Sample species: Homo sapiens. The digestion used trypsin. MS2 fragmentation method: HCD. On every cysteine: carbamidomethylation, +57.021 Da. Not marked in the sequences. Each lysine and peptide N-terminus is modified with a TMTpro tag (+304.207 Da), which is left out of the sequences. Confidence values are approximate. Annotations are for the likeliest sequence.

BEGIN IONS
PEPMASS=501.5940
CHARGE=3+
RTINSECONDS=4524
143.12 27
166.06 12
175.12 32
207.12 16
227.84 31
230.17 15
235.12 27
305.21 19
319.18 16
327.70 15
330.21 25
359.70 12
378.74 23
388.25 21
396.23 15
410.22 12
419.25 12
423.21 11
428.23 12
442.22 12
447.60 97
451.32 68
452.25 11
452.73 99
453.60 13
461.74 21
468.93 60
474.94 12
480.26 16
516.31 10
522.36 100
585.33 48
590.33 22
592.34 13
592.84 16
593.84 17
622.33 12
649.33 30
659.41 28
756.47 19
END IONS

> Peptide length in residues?
A total of 7 residues.

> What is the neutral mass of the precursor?
Take the m/z, subtract 1.00728, multiply what remains by 3, and you get 1501.760 Da.

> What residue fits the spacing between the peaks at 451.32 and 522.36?
The gap equals 71.04 and corresponds to alanine (A), which has a residue mass of 71.04.

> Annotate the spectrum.
305.21  intact tag
330.21  y3++
378.74  y4++
442.22  b5-H3PO4++
451.32  y1
452.25  b1
468.93  prec-H3PO4+++
480.26  prec-CH4SO+++
516.31  b2-CH4SO
522.36  y2
649.33  b3-H3PO4
659.41  y3
756.47  y4

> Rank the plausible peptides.
M[+15.9949]QS[+79.9663]PHAK
Confidence: near certain, 99%